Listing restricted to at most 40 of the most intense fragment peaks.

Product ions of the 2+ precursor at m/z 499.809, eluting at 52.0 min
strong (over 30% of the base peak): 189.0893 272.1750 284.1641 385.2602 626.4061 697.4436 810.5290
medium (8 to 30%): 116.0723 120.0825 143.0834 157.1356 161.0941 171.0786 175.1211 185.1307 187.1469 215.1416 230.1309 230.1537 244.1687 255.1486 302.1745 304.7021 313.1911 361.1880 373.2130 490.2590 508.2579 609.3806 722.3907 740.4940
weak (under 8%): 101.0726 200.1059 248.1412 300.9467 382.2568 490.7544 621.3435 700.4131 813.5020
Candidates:
  STLAQLIPR, firm, 99%
Modifications: none; Chemical formula: C44H79N13O13; Theoretical neutral mass: 997.5920 Da; Residues whose order the peaks leave open: S1-T2, Q5-L6
What each peak is: 101.0726 [immonium Q]; 157.1356 [LA-CO internal]; 161.0941 [a2]; 171.0786 [b2-H2O]; 175.1211 [y1]; 185.1307 [LA internal]; 187.1469 [TL-CO internal]; 189.0893 [b2]; 200.1059 [AQ internal]; 215.1416 [TL internal]; 255.1486 [y2-NH3]; 272.1750 [y2]; 284.1641 [b3-H2O]; 302.1745 [b3]; 313.1911 [LAQ internal]; 373.2130 [b4]; 385.2602 [y3]; 609.3806 [y5-NH3]; 626.4061 [y5]; 697.4436 [y6]; 810.5290 [y7]
Probable second peptide in the scan: QFTLFGER (2+, m/z 499.27): 361.1880 [y3]; 508.2579 [y4]; 621.3435 [y5]; 722.3907 [y6]

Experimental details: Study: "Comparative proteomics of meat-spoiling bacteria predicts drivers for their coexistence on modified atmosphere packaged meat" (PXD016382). The sample: material: bacterial cells; medium: meat simulation medium; time: exponential growth phase. The digesting enzyme was trypsin. Fragmentation by HCD; spectra measured on Q Exactive HF-X.